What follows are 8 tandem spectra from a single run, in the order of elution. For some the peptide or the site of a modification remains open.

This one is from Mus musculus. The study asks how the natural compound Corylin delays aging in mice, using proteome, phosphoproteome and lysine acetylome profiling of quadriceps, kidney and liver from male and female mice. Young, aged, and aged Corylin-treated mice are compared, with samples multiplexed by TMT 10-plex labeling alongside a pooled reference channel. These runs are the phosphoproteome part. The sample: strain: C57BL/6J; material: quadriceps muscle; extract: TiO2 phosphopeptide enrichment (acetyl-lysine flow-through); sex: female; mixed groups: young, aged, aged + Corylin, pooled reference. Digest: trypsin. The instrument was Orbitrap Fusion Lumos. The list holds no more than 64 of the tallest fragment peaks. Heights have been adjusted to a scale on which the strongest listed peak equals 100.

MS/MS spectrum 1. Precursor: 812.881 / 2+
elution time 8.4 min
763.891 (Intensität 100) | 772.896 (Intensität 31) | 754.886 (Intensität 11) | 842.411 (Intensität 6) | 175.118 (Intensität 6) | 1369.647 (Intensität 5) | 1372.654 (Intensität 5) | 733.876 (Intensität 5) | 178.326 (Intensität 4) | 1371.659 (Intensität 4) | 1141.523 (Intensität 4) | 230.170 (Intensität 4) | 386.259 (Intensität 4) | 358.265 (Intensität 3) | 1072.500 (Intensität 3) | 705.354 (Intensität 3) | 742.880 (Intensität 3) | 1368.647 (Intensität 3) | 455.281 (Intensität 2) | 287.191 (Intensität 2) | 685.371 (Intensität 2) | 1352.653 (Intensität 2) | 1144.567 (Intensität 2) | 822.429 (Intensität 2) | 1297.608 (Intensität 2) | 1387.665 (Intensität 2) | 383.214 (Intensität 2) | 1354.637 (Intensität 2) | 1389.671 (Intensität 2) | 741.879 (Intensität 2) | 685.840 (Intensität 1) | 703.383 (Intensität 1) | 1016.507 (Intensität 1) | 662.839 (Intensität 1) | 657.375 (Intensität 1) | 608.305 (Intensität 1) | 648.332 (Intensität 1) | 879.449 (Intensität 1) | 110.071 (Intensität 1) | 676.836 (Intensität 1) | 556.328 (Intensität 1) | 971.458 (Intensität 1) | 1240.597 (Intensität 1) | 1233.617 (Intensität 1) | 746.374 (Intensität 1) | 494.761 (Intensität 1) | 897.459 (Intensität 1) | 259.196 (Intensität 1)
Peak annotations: 175.118 is y1 +R, 383.214 is y3 +AH, 648.332 is y5 +HQ, 705.354 is y6 +G, 842.411 is y7 +H, 971.458 is y8 +E, 1072.500 is y9 +T, 287.191 is b1 +[TMT6plex]-G, 386.259 is b2 +V, 1141.523 is y10-H3PO4, 1240.597 is y11-H3PO4, 455.281 is b3-H3PO4, 556.328 is b4-H3PO4, 685.371 is b5-H3PO4, 822.429 is b6-H3PO4, 879.449 is b7-H3PO4, 1016.507 is b8-H3PO4, 1144.567 is b9-H3PO4, 608.305 is b10-H3PO4++, 1352.653 is b11-H3PO4, 676.836 is b11-H3PO4++, 259.196 is a1, 358.265 is a2, 763.891 is p-H3PO4++, 110.071 is Imm-H, 230.170 is cleaved tag
Putative peptide: [TMT6plex]-GVS[Phospho]TEHGHQAHR (confidence 98%)
PTMs: a TMT 6/10/11-plex tag on the N-terminus and phosphorylation on S3
Chemical formula: C61[13C]4H103N23[15N]O23P
Matched intensity: 64%
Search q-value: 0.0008
Peptide ends: one end was not made by the enzyme

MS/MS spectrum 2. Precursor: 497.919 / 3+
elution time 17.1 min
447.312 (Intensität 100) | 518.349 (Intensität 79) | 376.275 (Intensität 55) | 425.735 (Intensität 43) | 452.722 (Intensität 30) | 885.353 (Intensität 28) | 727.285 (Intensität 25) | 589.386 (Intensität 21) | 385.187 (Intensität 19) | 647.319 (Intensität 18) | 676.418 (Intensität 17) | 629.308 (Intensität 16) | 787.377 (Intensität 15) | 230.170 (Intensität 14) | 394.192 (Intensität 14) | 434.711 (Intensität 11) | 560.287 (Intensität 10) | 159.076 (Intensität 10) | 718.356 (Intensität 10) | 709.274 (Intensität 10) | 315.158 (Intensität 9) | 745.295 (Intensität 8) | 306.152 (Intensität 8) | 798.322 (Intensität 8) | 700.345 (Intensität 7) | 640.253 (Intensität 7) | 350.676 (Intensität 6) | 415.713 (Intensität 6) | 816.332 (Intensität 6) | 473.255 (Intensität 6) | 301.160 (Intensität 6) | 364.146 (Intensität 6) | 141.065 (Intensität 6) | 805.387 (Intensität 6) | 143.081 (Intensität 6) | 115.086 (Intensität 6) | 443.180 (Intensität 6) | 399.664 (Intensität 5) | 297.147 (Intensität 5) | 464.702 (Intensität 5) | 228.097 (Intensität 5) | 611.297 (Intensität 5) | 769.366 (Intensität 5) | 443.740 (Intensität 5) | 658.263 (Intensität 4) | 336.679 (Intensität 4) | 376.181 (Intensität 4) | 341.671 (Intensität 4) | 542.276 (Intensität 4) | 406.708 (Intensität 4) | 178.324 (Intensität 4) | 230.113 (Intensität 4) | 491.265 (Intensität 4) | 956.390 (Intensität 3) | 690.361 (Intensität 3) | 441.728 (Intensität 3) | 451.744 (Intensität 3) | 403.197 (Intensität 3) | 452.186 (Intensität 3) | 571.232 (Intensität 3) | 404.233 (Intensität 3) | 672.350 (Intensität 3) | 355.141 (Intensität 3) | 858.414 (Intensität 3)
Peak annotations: 376.275 is y1 +K[TMT6plex], 447.312 is y2 +A, 518.349 is y3 +A, 589.386 is y4 +A, 676.418 is y5 +S, 404.233 is b2 +[TMT6plex]-SS, 571.232 is b3 +S[Phospho], 658.263 is b4 +S, 745.295 is b5 +S, 816.332 is b6 +A, 473.255 is b3-H3PO4, 560.287 is b4-H3PO4, 640.253 is b4-H2O, 647.319 is b5-H3PO4, 727.285 is b5-H2O, 718.356 is b6-H3PO4, 798.322 is b6-H2O, 805.387 is b7-H3PO4, 885.353 is b7-H2O, 956.390 is b8-H2O, 115.086 is internal-AA-CO, 141.065 is internal-SA-H2O, 143.081 is internal-AA, 159.076 is internal-SA, 230.113 is internal-ASA, 230.170 is cleaved tag
Putative peptide: [TMT6plex]-SSS[Phospho]SSASAAAK[TMT6plex] (confidence 55%); alternatively [TMT6plex]-SSSS[Phospho]SASAAAK[TMT6plex] (confidence 25%); alternatively [TMT6plex]-SS[Phospho]SSSASAAAK[TMT6plex] (confidence 10%); alternatively [TMT6plex]-S[Phospho]SSSSASAAAK[TMT6plex] (confidence 10%)

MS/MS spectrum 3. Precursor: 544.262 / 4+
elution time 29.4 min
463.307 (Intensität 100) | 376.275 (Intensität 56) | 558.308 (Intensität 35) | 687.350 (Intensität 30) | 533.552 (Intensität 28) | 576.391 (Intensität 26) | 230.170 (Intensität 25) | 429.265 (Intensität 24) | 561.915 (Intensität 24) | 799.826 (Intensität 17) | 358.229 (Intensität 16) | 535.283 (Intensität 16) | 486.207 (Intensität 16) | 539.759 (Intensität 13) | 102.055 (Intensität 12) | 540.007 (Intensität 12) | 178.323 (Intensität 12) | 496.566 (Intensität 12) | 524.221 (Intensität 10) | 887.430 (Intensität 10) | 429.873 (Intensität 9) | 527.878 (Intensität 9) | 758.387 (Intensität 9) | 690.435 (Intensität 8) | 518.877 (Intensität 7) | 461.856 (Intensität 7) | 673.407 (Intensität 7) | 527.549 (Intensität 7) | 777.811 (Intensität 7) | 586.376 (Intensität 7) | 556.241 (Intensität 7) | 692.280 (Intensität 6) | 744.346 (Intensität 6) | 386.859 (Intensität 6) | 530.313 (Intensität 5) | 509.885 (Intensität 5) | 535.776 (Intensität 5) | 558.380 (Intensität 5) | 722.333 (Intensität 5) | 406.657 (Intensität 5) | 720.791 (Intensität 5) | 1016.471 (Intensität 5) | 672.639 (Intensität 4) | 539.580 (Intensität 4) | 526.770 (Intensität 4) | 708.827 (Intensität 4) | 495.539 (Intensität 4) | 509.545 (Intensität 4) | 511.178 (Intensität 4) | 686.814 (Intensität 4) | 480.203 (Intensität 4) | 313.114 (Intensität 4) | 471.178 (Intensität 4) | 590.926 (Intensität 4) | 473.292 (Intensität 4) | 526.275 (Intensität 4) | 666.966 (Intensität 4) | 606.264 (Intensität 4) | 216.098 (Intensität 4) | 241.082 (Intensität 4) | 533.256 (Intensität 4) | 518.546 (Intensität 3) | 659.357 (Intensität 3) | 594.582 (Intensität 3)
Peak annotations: 376.275 is y1 +K[TMT6plex], 463.307 is y2 +S, 576.391 is y3 +L, 690.435 is y4 +N, 708.827 is y10++, 744.346 is y11++ +A, 358.229 is b1 +[TMT6plex]-Q, 429.265 is b2 +A, 558.308 is b3 +E, 687.350 is b4 +E, 758.387 is b5 +A, 887.430 is b6 +E, 558.380 is y3-H2O, 673.407 is y4-NH3, 530.313 is a3, 659.357 is a4, 539.759 is p-H2O++++, 540.007 is p-NH3++++, 216.098 is internal-QS, 102.055 is Imm-E, 230.170 is cleaved tag
Putative peptide: [TMT6plex]-QAEEAEEQSNTNLSK[TMT6plex] and a calcium ion in place of two protons (+37.947 Da), position not fixed by the fragments (confidence 90%)

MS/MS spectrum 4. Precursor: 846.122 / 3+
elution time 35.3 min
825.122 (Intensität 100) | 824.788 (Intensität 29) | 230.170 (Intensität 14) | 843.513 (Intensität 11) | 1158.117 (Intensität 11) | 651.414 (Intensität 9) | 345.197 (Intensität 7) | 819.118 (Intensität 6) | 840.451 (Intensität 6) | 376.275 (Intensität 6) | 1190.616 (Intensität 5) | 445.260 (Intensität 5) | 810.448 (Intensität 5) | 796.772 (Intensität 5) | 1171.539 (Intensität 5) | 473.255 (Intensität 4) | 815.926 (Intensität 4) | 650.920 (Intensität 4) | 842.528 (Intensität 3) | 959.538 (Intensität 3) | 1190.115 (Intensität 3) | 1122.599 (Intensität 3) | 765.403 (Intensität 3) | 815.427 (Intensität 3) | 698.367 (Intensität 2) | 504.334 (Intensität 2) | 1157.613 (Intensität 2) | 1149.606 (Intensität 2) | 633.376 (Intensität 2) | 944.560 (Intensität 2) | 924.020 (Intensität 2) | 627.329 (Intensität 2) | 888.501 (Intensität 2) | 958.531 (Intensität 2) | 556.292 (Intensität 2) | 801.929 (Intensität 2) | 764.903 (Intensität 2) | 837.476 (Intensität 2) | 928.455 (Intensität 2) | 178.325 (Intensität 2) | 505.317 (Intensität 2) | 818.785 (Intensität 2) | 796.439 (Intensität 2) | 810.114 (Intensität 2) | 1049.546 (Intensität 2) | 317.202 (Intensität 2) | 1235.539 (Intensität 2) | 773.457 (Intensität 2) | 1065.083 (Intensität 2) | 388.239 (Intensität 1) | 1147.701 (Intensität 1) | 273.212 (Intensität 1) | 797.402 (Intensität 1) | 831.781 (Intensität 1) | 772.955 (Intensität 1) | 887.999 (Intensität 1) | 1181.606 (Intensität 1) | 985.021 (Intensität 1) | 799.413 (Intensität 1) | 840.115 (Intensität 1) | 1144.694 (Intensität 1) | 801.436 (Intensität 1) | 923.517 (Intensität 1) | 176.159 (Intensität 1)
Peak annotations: 376.275 is y1 +K[TMT6plex], 505.317 is y2 +Q[Deamidated], 633.376 is y3 +Q, 843.513 is y5 +PL, 944.560 is y6 +T, 651.414 is y7++ +K[TMT6plex], 772.955 is y9++ +QD, 837.476 is y10++ +E, 887.999 is y11++ +T, 923.517 is y12++ +A, 345.197 is b1 +[TMT6plex]-D, 473.255 is b2 +Q, 1235.539 is b9, 556.292 is b3-CH4SO, 627.329 is b4-CH4SO, 698.367 is b5-CH4SO, 799.413 is b6-CH4SO, 928.455 is b7-CH4SO, 1171.539 is b9-CH4SO, 317.202 is a1, 445.260 is a2, 824.788 is p-CH4SO+++, 840.115 is p-H2O+++, 840.451 is p-NH3+++, 230.170 is cleaved tag, 773.457 is y9++ 13C, 888.501 is y11++ 13C, 924.020 is y12++ 13C
Putative peptide: [TMT6plex]-DQM[Oxidation]AATEQDK[TMT6plex]TPLQQ[Deamidated]K[TMT6plex] (confidence 50%); alternatively [TMT6plex]-DQM[Oxidation]AATEQDK[TMT6plex]TPLQ[Deamidated]QK[TMT6plex] (confidence 50%)

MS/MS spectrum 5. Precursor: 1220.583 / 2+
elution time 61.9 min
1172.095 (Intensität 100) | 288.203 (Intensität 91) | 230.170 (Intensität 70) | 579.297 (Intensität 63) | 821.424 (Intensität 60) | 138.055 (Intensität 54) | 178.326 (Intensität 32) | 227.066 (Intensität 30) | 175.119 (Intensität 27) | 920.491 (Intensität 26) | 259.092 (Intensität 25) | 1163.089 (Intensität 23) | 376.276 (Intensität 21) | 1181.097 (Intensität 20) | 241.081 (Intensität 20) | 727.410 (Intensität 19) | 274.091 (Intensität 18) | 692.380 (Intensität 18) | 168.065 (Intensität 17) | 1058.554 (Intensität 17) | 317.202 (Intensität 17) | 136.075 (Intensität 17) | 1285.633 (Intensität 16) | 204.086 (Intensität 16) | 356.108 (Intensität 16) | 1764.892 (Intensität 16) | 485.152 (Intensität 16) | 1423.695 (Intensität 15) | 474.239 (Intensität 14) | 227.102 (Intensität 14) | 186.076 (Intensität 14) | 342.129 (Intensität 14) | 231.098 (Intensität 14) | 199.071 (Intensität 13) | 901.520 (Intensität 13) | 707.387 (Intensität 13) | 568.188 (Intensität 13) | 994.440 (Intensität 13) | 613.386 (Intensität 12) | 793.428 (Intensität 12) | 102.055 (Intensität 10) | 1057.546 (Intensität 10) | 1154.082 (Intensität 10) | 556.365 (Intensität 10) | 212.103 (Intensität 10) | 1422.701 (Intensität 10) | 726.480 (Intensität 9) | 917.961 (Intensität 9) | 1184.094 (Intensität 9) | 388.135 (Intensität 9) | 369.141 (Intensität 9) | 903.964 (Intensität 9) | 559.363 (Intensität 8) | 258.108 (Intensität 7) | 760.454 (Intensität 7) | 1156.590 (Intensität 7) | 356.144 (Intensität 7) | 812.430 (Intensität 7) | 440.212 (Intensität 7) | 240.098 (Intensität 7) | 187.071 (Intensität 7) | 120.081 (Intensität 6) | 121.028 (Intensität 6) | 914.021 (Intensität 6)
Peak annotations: 175.119 is y1 +R, 288.203 is y2 +I, 727.410 is y6, 317.202 is b1 +[TMT6plex]-S, 579.297 is b3 +FD, 692.380 is b4 +L, 821.424 is b5 +E, 920.491 is b6 +V, 1057.546 is b7 +H, 1156.590 is y11-H3PO4, 1285.633 is y12-H3PO4, 1422.701 is y13-H3PO4, 793.428 is a5, 440.212 is internal-PNID, 102.055 is Imm-E, 120.081 is Imm-F, 230.170 is cleaved tag, 1423.695 is y13-H3PO4 13C
Putative peptide: [TMT6plex]-SFDLEVHESTGTT[Phospho]PNIDIR (confidence 40%); alternatively [TMT6plex]-SFDLEVHES[Phospho]TGTTPNIDIR (confidence 30%); alternatively [TMT6plex]-SFDLEVHEST[Phospho]GTTPNIDIR (confidence 20%); alternatively [TMT6plex]-SFDLEVHESTGT[Phospho]TPNIDIR (confidence 10%)

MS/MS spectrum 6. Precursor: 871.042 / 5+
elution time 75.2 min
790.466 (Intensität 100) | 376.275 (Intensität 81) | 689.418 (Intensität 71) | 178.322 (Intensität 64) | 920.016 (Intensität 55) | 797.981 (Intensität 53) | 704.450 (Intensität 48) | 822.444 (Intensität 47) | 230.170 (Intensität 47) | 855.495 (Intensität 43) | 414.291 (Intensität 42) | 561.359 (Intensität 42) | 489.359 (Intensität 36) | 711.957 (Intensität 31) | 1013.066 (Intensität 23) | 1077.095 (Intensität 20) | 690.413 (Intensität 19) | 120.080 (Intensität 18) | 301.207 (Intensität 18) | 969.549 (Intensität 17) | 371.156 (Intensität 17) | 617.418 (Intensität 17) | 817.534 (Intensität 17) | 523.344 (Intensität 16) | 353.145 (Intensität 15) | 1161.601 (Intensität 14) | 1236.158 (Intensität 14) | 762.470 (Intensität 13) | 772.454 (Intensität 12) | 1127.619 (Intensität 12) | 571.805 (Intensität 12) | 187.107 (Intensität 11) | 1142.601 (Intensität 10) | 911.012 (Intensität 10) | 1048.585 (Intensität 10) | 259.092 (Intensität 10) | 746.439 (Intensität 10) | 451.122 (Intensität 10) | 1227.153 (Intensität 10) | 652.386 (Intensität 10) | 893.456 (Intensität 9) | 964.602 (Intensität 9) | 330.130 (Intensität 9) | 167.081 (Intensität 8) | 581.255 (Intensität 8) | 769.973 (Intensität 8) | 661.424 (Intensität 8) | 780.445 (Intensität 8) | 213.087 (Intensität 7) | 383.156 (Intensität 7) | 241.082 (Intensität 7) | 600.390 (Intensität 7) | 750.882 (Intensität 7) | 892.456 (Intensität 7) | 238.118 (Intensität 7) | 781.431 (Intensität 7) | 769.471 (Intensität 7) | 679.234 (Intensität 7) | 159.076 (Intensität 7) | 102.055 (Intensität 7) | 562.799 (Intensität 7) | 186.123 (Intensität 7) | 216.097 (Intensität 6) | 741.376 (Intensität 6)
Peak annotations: 376.275 is y1 +K[TMT6plex], 489.359 is y2 +L, 617.418 is y3 +Q, 704.450 is y4 +S, 817.534 is y5 +I, 964.602 is y6 +F, 711.957 is y8++ +K[TMT6plex]T, 769.471 is y9++ +D, 797.981 is y10++ +G, 855.495 is y11++ +N[Deamidated], 920.016 is y12++ +E, 969.549 is y13++ +V, 1013.066 is y14++ +S, 1048.585 is y15++ +A, 1077.095 is y16++ +G, 1127.619 is y17++ +T, 301.207 is b1 +[TMT6plex]-A, 414.291 is b2 +L, 561.359 is b3 +F, 689.418 is b4 +Q, 790.466 is b5 +T, 600.390 is y3-NH3, 911.012 is y12-H2O++, 1227.153 is y19-NH3++, 772.454 is b5-H2O, 1142.601 is b9-H3PO4, 661.424 is a4, 762.470 is a5, 159.076 is internal-TG, 187.107 is internal-VS, 216.097 is internal-SQ, 241.082 is internal-EE-H2O, 259.092 is internal-EE, 330.130 is internal-EEA, 451.122 is internal-PS[Phospho]AD, 679.234 is internal-PS[Phospho]ADVE, 102.055 is Imm-E, 120.080 is Imm-F, 230.170 is cleaved tag, 769.973 is y9++ 13C
Putative peptide: [TMT6plex]-ALFQTPS[Phospho]ADVEEANVSETGASVEN[Deamidated]GDK[TMT6plex]TFISQLK[TMT6plex] (confidence 90%)
PTMs: a TMT 6/10/11-plex tag on the N-terminus, phosphorylation on S7, deamidation on N24, a TMT 6/10/11-plex tag on K27 and a TMT 6/10/11-plex tag on K34
Chemical formula: C178[13C]12H304N42[15N]3O68P
Matched intensity: 74%

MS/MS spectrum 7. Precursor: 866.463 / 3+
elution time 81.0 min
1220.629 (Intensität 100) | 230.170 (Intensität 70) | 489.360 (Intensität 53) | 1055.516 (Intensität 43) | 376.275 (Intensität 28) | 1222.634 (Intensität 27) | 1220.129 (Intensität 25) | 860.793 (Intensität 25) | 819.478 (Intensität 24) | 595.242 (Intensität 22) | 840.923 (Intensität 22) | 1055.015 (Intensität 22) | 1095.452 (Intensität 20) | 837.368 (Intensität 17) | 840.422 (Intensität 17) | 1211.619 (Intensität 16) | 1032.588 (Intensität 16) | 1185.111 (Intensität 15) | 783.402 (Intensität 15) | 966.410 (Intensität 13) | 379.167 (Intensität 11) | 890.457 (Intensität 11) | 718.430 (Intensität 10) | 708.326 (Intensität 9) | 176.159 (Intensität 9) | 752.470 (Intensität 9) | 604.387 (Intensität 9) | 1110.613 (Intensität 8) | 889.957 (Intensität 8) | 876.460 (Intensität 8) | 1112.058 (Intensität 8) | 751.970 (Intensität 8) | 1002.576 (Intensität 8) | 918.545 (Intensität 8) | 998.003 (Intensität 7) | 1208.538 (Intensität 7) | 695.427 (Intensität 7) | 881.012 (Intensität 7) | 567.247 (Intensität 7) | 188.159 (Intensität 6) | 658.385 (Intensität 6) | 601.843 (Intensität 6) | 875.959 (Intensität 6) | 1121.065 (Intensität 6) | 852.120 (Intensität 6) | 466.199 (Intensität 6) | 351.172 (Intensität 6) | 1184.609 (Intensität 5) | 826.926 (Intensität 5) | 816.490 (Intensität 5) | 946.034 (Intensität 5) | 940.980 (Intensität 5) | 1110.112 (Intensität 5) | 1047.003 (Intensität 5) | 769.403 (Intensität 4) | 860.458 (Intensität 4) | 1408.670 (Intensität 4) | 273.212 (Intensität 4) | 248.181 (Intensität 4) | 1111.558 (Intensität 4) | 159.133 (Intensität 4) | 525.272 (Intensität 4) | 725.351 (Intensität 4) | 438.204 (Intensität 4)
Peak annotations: 376.275 is y1 +K[TMT6plex], 489.360 is y2 +L, 604.387 is y3 +N[Deamidated], 718.430 is y4 +N, 819.478 is y5 +T, 918.545 is y6 +V, 1032.588 is y7 +N, 695.427 is y8++ +K[TMT6plex], 751.970 is y9++ +L, 816.490 is y10++ +E, 881.012 is y11++ +E, 1110.112 is y15++, 379.167 is b1 +[TMT6plex]-C[Methylthio], 466.199 is b2 +S, 595.242 is b3 +E, 708.326 is b4 +L, 837.368 is b5 +E, 966.410 is b6 +E, 1095.452 is b7 +E, 1208.538 is b8 +L, 783.402 is b9++ +K[TMT6plex], 840.422 is b10++ +N, 889.957 is b11++ +V, 1055.015 is b14++ +TNN[Deamidated], 1111.558 is b15++ +L, 351.172 is a1, 438.204 is a2, 567.247 is a3, 860.458 is p-H2O+++, 860.793 is p-NH3+++, 230.170 is cleaved tag, 752.470 is y9++ 13C, 840.923 is b10++ 13C, 890.457 is b11++ 13C, 1055.516 is b14++ 13C, 1110.613 is y15++ 13C, 1112.058 is b15++ 13C
Putative peptide: [TMT6plex]-C[Methylthio]SELEEELK[TMT6plex]NVTNN[Deamidated]LK[TMT6plex] (confidence 99%)
PTMs: a TMT 6/10/11-plex tag on the N-terminus, methylthio (MMTS) blocking on C1, a TMT 6/10/11-plex tag on K9, deamidation on N14 and a TMT 6/10/11-plex tag on K16
Chemical formula: C102[13C]12H192N23[15N]3O37S2
Matched intensity: 65%
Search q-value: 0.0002

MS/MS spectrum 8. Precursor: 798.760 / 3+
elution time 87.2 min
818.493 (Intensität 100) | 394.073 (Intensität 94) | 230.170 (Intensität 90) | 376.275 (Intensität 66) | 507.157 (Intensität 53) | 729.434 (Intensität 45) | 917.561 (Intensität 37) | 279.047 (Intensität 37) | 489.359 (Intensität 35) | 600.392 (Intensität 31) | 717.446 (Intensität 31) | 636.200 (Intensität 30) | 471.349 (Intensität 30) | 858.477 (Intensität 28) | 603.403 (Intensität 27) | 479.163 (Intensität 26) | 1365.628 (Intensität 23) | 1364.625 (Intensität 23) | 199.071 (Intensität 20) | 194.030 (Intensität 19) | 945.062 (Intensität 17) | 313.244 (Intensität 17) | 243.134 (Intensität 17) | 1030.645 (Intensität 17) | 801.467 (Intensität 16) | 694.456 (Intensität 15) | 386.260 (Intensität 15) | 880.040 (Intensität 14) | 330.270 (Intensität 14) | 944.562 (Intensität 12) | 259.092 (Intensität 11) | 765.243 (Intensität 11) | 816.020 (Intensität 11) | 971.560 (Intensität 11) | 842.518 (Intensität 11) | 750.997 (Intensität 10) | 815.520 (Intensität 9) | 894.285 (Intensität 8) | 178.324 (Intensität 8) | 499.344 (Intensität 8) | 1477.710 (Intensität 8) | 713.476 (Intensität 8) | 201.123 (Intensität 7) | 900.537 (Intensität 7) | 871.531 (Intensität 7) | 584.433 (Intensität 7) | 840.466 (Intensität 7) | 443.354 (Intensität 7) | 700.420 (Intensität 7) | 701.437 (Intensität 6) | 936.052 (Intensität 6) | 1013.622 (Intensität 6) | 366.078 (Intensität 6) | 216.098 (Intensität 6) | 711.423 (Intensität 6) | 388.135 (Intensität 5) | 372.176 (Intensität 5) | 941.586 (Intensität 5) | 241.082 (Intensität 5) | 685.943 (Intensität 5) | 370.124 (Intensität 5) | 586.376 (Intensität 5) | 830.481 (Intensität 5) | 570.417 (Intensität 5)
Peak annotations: 376.275 is y1 +K[TMT6plex], 489.359 is y2 +L, 603.403 is y3 +N, 717.446 is y4 +N, 818.493 is y5 +T, 917.561 is y6 +V, 1030.645 is y7 +I, 801.467 is y11++, 1364.625 is b9, 1477.710 is b10 +I, 471.349 is y2-H2O, 586.376 is y3-NH3, 700.420 is y4-NH3, 900.537 is y6-NH3, 1013.622 is y7-NH3, 370.124 is internal-EEE-H2O, 372.176 is internal-LEE, 388.135 is internal-EEE, 230.170 is cleaved tag, 1365.628 is b9 13C
Putative peptide: [TMT6plex]-C[Methylthio]GDLEEELK[Lactyl]IVTNNLK[TMT6plex] (confidence 50%); alternatively other (confidence 50%)